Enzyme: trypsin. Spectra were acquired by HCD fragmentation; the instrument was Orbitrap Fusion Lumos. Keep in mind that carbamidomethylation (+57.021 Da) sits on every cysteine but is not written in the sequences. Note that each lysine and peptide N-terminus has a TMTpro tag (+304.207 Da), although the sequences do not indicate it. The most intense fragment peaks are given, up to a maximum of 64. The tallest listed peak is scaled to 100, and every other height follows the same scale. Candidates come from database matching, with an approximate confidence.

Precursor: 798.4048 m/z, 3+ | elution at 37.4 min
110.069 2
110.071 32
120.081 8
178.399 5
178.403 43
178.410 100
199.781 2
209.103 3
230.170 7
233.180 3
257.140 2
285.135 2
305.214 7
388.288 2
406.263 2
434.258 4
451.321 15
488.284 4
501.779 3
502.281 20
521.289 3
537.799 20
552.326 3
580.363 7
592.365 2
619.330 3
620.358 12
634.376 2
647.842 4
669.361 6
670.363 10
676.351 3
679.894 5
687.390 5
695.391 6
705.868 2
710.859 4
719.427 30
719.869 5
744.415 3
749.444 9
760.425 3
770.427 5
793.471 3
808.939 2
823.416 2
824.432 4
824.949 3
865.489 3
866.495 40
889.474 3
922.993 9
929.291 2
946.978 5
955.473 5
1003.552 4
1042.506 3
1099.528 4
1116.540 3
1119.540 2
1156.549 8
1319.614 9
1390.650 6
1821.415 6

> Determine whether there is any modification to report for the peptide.
No modification to report.

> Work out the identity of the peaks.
{"451.321": "y1", "580.363": "y2", "695.391": "y3", "824.432": "y4", "955.473": "y5", "1042.506": "y6", "1099.528": "y7", "1156.549": "y8", "1319.614": "y9", "1390.650": "y10", "434.258": "b1", "521.289": "b2", "620.358": "b3", "719.427": "b4", "866.495": "b5", "1003.552": "b6", "502.281": "b6++", "537.799": "b7++", "619.330": "b8++", "647.842": "b9++", "676.351": "b10++", "719.869": "b11++", "710.859": "b11-H2O++", "406.263": "a1", "592.365": "a3", "209.103": "int(HA)", "257.140": "int(FH-CO)", "285.135": "int(FH)", "110.071": "Imm-H", "120.081": "Imm-F", "305.214": "tag ion"}

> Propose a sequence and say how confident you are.
1. ESVVFHAYGGSMEDEK, probability 99%